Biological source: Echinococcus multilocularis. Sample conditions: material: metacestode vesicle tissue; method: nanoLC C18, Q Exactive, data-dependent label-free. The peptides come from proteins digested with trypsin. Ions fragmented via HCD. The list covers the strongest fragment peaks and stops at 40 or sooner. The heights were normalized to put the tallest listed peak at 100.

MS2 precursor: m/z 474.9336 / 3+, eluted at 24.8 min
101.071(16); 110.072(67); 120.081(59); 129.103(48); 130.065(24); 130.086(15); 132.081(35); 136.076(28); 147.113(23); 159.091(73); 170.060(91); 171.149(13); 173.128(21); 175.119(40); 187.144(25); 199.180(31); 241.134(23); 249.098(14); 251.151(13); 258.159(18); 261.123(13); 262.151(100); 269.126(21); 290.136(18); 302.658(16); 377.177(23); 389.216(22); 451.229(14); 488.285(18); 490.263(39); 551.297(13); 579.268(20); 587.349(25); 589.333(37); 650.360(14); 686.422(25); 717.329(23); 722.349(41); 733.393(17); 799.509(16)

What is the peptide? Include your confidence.
WVNSHLVVVNQK
P(correct): 99%

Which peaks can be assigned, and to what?
147.113: y1
389.216: y3
488.285: y4
587.349: y5
686.422: y6
799.509: y7
129.103: y1-H2O
130.086: y1-NH3
258.159: a2
101.071: imm(Q)
110.072: imm(H)
159.091: imm(W)

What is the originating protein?
Spectrin beta chain (EmuJ_000849000, A0A068YF82), residues 49 to 60.

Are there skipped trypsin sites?
Count: 0.

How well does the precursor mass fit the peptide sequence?
The error is +0.7 ppm relative to the theoretical m/z of 474.9333.